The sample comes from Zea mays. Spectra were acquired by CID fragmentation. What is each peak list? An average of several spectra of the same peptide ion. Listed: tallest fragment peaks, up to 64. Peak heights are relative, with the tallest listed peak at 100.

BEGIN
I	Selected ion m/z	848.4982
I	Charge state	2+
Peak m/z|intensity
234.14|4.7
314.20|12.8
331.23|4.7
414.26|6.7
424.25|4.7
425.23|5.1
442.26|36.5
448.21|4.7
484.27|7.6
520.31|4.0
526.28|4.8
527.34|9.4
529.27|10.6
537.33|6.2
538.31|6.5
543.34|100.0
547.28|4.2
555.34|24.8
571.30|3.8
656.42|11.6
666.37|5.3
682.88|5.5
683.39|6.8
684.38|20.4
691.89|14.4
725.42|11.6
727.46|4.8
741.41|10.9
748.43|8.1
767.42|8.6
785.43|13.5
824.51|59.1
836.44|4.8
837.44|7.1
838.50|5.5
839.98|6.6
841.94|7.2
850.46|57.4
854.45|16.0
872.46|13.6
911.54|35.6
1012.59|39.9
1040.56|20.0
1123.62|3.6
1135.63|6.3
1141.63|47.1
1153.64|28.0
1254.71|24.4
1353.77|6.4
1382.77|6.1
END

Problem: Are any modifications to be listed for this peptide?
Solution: No, none.

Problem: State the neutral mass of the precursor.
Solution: Computed: 1694.982 Da. Method: (m/z − 1.00728) × 2.

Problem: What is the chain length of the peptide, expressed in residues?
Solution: 16 residues in total.

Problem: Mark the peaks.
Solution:
- 234.14: y(2)
- 314.20: b(3)
- 414.26: a(4)
- 424.25: b(4)-H2O
- 425.23: b(4)-NH3
- 442.26: b(4)
- 484.27: internal-LQIE
- 527.34: a(5)
- 537.33: b(5)-H2O
- 538.31: b(5)-NH3
- 543.34: y(5)
- 555.34: b(5)
- 656.42: y(6)
- 666.37: b(6)-H2O
- 682.88: y(13)-H2O++
- 683.39: y(13)-H2O++ 13C
- 684.38: b(6)
- 691.89: y(13)++
- 727.46: y(7)
- 748.43: y(14)++
- 767.42: b(7)-H2O
- 785.43: b(7)
- 824.51: y(8)
- 839.98: p-NH3++
- 854.45: b(8)-H2O
- 872.46: b(8)
- 911.54: y(9)
- 1012.59: y(10)
- 1040.56: b(10)
- 1123.62: y(11)-H2O
- 1135.63: b(11)-H2O
- 1141.63: y(11)
- 1153.64: b(11)
- 1254.71: y(12)
- 1382.77: y(13)

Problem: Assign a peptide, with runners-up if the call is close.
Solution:
- SLLQIETSPAIPLVSK (confidence 0.99)

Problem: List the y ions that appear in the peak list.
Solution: y2, y5, y6, y7, y8, y9, y10, y11, y12, y13 and y14.

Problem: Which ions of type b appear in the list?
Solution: b3, b4, b5, b6, b7, b8, b10 and b11.

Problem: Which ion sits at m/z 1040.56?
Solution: The ion b(10) gives the peak at m/z 1040.56; it corresponds to the first 10 residues (SLLQIETSPA), charge 1+.